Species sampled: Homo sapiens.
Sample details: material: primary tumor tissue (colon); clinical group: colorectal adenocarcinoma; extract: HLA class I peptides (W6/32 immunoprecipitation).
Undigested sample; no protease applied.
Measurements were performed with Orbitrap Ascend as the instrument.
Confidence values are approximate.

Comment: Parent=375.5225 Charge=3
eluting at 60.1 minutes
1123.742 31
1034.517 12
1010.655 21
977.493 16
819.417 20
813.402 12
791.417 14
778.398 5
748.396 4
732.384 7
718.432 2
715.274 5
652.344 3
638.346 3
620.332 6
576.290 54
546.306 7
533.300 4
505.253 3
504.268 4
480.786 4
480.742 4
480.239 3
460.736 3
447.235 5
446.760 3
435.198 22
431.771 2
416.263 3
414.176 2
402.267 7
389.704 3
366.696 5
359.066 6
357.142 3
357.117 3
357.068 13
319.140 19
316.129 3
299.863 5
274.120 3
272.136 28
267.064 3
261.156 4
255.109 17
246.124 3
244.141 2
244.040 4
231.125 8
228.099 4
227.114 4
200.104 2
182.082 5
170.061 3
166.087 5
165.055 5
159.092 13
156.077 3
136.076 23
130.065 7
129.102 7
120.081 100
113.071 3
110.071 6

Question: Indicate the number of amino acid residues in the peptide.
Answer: 9 amino acid residues.

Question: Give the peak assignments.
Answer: 182.082: y1 +Y, 319.140: y2 +H, 447.235: y3 +K, 546.306: y4 +V, 732.384: y5 +W, 366.696: y5^2, 819.417: y6 +S, 460.736: y7^2 +T, 977.493: y8 +G, 480.239: y8-H2O^2, 110.071: immonium H, 120.081: immonium F, 136.076: immonium Y, 159.092: immonium W

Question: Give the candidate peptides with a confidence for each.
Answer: FGTSWVKHY
ID confidence: 99%

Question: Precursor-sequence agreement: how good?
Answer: The calculated m/z equals 375.5223; accordingly, the error equals +0.5 ppm.